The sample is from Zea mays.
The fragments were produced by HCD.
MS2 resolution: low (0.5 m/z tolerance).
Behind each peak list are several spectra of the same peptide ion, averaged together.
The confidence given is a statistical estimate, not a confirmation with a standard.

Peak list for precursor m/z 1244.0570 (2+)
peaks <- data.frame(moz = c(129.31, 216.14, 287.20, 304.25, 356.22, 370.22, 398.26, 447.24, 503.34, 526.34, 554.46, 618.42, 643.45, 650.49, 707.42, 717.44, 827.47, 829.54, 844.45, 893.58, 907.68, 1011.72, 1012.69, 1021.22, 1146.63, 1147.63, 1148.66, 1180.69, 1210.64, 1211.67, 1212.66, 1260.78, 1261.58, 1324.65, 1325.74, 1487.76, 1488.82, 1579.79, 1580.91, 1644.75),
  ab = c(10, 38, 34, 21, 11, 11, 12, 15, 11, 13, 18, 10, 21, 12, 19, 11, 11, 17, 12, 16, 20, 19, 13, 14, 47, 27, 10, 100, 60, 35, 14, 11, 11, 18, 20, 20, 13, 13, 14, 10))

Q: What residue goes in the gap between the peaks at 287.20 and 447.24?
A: Measured gap 160.04 versus residue mass 160.03: a match to cysteine (C) with carbamidomethylation.

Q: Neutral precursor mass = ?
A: Result 2486.099 Da; calc: (m/z − 1.00728) × 2.

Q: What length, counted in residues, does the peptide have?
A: The peptide is 23 residues long.

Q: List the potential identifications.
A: TNAC[Carbamidomethyl]PSGGVGVYNPGYWGM[Oxidation]NIEK [almost certain]

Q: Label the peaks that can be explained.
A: y4 at 503.34 | y5 at 650.49 | y6 at 707.42 | y7 at 893.58 | y10 at 1210.64 | y11 at 1324.65 | y12 at 1487.76 | y19++ at 1021.22 | b2 at 216.14 | b3 at 287.20 | b4 at 447.24 | b9 at 844.45 | b5-H2O at 526.34 | b9-NH3 at 827.47 | b12-NH3 at 1146.63 | a8 at 717.44 | b12-NH3 isotope at 1147.63 | y10 isotope at 1211.67 | y12 isotope at 1488.82